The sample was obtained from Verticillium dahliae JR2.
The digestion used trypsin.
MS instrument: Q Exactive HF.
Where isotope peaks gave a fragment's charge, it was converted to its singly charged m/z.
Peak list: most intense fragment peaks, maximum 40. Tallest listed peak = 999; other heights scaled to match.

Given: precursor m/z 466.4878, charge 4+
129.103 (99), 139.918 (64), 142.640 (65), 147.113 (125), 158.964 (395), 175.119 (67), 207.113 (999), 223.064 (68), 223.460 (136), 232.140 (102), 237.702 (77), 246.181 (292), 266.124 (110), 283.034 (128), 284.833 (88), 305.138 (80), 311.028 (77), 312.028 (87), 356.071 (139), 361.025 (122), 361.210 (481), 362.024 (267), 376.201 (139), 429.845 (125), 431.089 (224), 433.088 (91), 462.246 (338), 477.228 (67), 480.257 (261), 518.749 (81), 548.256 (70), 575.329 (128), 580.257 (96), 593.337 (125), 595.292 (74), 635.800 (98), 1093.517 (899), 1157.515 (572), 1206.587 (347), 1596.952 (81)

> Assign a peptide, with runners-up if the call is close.
  HGALTLLGM[Oxidation]SDRPHEGR (confidence 0.99)

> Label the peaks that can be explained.
175.119: y1; 232.140: y2; 266.124: b3; 376.201: y6^2+; 462.246: b5-18; 477.228: y8^2+; 480.257: b5; 575.329: b6-18; 593.337: b6; 595.292: y5; 635.800: y11^2+; 1093.517: y10-64; 1157.515: y10; 1206.587: y11-64

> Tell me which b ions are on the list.
b3, b5 and b6.

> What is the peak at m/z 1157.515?
For m/z 1157.515, the assignment is y10: the last 10 residues (GMSDRPHEGR), charge 1+.

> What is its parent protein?
pectinesterase (BJF96_g3780, A0AA45AN18), residues 104 to 120 (not unique: other genes encoding it, 1).